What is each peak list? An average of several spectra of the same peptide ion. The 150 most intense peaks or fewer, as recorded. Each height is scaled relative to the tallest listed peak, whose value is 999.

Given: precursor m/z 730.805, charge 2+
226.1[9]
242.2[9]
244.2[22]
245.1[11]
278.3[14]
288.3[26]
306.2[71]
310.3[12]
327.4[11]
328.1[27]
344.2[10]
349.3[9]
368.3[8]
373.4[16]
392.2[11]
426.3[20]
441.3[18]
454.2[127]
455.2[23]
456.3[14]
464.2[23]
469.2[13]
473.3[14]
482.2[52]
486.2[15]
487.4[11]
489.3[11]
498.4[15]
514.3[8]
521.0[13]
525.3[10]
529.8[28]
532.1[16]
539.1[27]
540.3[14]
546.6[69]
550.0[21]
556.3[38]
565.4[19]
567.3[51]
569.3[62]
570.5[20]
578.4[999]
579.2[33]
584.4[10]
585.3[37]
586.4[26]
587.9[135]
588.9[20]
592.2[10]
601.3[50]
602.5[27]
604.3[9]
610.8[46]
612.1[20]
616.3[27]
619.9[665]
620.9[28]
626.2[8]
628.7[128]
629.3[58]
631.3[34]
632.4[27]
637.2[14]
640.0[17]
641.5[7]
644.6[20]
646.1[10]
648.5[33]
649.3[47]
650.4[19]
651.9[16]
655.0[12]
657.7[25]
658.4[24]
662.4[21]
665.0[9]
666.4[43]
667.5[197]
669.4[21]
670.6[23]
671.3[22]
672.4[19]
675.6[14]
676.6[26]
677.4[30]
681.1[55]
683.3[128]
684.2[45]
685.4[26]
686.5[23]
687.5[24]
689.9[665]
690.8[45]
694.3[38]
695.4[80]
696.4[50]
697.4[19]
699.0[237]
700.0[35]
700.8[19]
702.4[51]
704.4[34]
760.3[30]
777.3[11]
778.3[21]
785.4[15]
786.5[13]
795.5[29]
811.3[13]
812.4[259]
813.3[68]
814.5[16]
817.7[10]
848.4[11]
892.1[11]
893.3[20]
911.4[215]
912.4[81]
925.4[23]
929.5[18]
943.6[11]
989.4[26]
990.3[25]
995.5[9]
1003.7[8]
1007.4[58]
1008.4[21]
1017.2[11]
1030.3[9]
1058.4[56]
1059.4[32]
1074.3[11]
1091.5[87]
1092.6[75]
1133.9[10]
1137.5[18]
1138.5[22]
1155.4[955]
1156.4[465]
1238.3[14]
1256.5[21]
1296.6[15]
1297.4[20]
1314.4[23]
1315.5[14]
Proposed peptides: {"M[Oxidation]GTPM[Oxidation]VENDSGYK": "very strong"}
Monoisotopic mass: 1459.5959 Da; Intensity explained: 55%; Source protein: DNA helicase II (uvrD, P03018); Residues whose order the peaks leave open: M1-G2, S10-Y12
Peak assignments: 454.2 = y4, 569.3 = y5 +D, 683.3 = y6 +N, 812.4 = y7 +E, 911.4 = y8 +V, 1058.4 = y9 +M[Oxidation], 1155.4 = y10 +P, 578.4 = y10²⁺, 1256.5 = y11 +T, 628.7 = y11²⁺, 306.2 = b3 +M[Oxidation]GT, 649.3 = b6 +PM[Oxidation]V, 778.3 = b7 +E, 1007.4 = b9 +ND, 1314.4 = b12 +SGY, 1138.5 = y10-NH3, 619.9 = y11-H2O²⁺, 631.3 = b6-H2O, 760.3 = b7-H2O, 989.4 = b9-H2O, 455.2 = y4+i, 650.4 = b6+i, 684.2 = y6+i, 813.3 = y7+i, 912.4 = y8+i, 1008.4 = b9+i, 1059.4 = y9+i, 1156.4 = y10+i, 1315.5 = b12+i

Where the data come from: The sample analysed here came from Escherichia coli. Fragmentation type: CID. Fragments were measured at unit resolution, so match them within 0.5 m/z.